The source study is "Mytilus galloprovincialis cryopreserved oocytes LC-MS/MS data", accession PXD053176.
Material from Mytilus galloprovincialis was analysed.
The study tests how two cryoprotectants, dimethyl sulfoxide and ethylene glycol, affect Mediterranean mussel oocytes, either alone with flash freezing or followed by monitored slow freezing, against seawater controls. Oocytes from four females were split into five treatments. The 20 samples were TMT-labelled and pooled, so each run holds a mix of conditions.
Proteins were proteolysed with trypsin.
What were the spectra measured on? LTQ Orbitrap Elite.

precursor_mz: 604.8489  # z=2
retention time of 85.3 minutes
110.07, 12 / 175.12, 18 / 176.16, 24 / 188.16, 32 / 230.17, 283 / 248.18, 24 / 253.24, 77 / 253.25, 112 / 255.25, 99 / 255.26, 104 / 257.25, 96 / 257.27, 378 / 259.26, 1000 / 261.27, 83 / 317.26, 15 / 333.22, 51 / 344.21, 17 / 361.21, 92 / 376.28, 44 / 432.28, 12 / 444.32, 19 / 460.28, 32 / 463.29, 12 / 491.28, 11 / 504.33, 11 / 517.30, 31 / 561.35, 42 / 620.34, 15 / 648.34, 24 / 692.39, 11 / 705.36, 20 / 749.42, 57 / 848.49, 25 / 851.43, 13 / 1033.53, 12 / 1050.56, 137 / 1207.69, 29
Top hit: (tmt)-MVGMGQK(tmt), probability 0.90
Modified residues: a TMT 6/10/11-plex tag on the N-terminus and a TMT 6/10/11-plex tag on K7; Calculated mass: 1207.6823 Da; Error: +0.8 ppm; Explained intensity: 24%; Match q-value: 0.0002; Neutral mass: 1207.683 Da; Residues the ladder does not order: none
Assigned peaks: 230.17: cleaved tag, 361.21: b1, 749.42: y5, 333.22: a1, 376.28: y1, 561.35: y3, 460.28: b2, 517.30: b3, 848.49: y6, 648.34: b4, 705.36: b5, 620.34: a4, 432.28: a2, 692.39: y4, 504.33: y2